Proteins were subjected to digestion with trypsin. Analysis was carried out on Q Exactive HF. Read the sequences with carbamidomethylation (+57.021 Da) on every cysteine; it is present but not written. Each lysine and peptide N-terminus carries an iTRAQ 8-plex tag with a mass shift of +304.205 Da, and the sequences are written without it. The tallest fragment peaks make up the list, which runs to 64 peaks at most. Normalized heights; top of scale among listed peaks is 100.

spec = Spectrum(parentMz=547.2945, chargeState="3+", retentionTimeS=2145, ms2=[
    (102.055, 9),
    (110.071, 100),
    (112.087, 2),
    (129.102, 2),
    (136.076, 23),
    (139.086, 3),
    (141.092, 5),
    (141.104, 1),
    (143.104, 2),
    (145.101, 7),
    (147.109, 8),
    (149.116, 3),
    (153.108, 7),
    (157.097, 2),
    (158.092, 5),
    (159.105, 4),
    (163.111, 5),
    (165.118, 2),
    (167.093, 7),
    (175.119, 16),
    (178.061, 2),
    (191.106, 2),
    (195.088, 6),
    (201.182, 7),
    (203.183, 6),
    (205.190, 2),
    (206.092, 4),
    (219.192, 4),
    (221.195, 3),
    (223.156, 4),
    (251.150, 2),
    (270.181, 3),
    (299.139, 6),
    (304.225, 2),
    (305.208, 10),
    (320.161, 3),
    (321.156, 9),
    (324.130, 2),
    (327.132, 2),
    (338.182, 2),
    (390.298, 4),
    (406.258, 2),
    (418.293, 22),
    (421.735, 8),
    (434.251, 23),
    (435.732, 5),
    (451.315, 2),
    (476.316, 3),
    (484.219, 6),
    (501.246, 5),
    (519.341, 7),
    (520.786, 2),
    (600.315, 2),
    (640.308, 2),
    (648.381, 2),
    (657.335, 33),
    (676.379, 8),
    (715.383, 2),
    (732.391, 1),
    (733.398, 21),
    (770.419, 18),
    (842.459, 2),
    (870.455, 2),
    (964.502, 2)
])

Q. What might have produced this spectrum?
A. IEEGHIGVYYR
Conf.: 99%

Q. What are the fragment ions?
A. 175.119 [y1+], 338.182 [y2+], 501.246 [y3+], 600.315 [y4+], 657.335 [y5+], 770.419 [y6+], 964.502 [y8+], 418.293 [b1+], 676.379 [b3+], 733.398 [b4+], 870.455 [b5+], 435.732 [b5++], 520.786 [b7++], 158.092 [y1-NH3+], 321.156 [y2-NH3+], 484.219 [y3-NH3+], 640.308 [y5-NH3+], 715.383 [b4-H2O+], 390.298 [a1+], 519.341 [a2+], 648.381 [a3+], 129.102 [GV-CO internal], 157.097 [GV internal], 167.093 [GH-CO internal], 195.088 [GH internal], 223.156 [HI-CO internal], 251.150 [HI internal], 270.181 [IGV internal], 299.139 [YY-CO internal], 320.161 [GVY internal], 324.130 [EGH internal], 327.132 [YY internal], 102.055 [imm(E)], 110.071 [imm(H)], 112.087 [imm(R-NH3)], 136.076 [imm(Y)]